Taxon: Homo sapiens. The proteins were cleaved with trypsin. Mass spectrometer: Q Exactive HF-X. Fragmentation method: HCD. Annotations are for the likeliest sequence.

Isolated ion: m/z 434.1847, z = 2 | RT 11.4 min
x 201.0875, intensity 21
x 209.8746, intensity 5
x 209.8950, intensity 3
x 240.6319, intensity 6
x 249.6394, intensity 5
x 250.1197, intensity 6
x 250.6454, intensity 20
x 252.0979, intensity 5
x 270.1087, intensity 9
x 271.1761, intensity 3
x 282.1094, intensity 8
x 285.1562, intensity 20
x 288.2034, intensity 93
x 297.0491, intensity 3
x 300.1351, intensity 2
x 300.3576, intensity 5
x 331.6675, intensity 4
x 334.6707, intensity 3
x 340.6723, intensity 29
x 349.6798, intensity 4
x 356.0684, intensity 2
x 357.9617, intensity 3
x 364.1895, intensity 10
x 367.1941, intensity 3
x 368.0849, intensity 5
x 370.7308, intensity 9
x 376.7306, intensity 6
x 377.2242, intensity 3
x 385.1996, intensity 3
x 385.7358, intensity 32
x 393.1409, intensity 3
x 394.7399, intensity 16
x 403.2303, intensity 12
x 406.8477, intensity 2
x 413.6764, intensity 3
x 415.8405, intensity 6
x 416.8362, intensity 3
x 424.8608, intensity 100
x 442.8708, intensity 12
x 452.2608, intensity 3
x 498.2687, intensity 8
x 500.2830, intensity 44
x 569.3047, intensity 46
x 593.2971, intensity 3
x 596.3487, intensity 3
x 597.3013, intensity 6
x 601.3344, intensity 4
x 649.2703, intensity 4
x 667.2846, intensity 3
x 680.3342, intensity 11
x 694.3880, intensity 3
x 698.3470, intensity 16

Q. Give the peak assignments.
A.
288.2034  y_2+
403.2303  y_3+
500.2830  y_4+
250.6454  y_4++
667.2846  y_5+
201.0875  b_2+
368.0849  b_3+
271.1761  y_2-NH3+
569.3047  y_5-H3PO4+
649.2703  y_5-H2O+
285.1562  y_5-H3PO4++
698.3470  y_6-H3PO4+
349.6798  y_6-H3PO4++
270.1087  b_3-H3PO4+
385.1996  p-H3PO4++
297.0491  int. ES(ph)

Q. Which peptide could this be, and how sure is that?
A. AES(ph)PDLR
Est. probability: 99%

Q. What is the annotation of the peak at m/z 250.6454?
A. The ion y_4++ accounts for m/z 250.6454: the last 4 residues (PDLR), charge 2+.